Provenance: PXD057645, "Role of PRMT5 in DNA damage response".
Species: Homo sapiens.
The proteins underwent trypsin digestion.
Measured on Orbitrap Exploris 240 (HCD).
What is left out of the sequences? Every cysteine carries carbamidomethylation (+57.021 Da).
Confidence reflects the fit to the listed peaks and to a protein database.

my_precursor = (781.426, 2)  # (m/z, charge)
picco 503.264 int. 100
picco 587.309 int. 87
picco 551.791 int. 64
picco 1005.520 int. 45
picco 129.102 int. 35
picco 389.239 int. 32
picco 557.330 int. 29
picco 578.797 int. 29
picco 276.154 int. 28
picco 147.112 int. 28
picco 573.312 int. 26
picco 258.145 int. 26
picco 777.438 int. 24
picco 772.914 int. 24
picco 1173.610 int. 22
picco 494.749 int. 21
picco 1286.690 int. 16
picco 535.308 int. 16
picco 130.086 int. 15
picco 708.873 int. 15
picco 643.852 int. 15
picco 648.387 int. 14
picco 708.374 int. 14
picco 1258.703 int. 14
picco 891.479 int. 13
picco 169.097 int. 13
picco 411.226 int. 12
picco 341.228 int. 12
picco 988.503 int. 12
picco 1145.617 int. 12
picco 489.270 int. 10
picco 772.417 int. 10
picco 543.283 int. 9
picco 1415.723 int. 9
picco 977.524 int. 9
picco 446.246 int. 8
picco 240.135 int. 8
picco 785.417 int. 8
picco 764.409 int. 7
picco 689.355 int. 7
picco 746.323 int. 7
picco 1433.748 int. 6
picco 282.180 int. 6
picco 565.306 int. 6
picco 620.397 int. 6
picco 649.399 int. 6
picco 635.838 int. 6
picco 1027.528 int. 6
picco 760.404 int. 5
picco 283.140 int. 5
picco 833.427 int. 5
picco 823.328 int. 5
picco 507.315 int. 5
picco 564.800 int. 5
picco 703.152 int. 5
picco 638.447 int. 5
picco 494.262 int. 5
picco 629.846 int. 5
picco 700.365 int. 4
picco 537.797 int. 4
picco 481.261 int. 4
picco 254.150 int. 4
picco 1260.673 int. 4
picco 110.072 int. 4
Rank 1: AIRGHLENNPALEK 0.99
Elemental formula: C67H112N22O21
Bond coverage: 11 of 13
Measured neutral mass: 1560.837 Da
Annotated peaks:
immonium H 110.072
y1-H2O 129.102
y1-NH3 130.086
y1 147.112
int(PA) 169.097
y2-H2O 258.145
y2 276.154
int(PAL) 282.180
int(NPA) 283.140
b3 341.228
y3 389.239
int(PALE) 411.226
b8++ 446.246
b9-H2O++ 494.262
b9-NH3++ 494.749
b9++ 503.264
a5 507.315
b5 535.308
b10-NH3++ 543.283
b10++ 551.791
y5 557.330
b11-NH3++ 578.797
b11++ 587.309
a6 620.397
b12++ 643.852
b6 648.387
y12++ 689.355
b13++ 708.374
b13++ M+1 708.873
b7-NH3 760.404
precursor-H2O++ 772.417
precursor-NH3++ 772.914
b7 777.438
y7 785.417
b8 891.479
a9 977.524
b9-NH3 988.503
b9 1005.520
y9 1027.528
a11 1145.617
b11 1173.610
a12 1258.703
b12 1286.690
b13 1415.723